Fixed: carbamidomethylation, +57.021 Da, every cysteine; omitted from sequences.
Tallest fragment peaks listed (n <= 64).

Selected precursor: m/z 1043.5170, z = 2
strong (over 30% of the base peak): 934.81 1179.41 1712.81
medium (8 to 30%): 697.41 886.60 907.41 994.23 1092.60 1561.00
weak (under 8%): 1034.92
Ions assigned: [(697.41, "y6"), (907.41, "y8 +PL"), (994.23, "y9 +S"), (1092.60, "b11"), (1179.41, "b12 +S"), (1561.00, "b16")]
Proposed sequence: GDLIMMGIGGFSPLNGFMTK
Confidence: toss-up
Neutral mass: 2085.019 Da

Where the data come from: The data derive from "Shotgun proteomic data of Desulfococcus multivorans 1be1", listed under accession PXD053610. The sample was sourced from Desulfococcus multivorans DSM 2059. Proteogenomic study of how Desulfobacteraceae sulfate-reducing bacteria achieve nutritional versatility. Desulfococcus multivorans 1be1 was grown on many single substrates (17 conditions), and whole-cell soluble proteomes from three biological replicates per substrate were profiled by shotgun LC-MS/MS to find substrate-specific and constitutive proteins. Conditions of this sample: strain: 1be1 (DSM 2059); material: cells; extract: whole-cell lysate, tryptic digest (soluble proteins, shotgun). The digest was prepared with trypsin. Instrument | Bruker Daltonics amaZon series. MS2 resolution: low (0.5 m/z tolerance).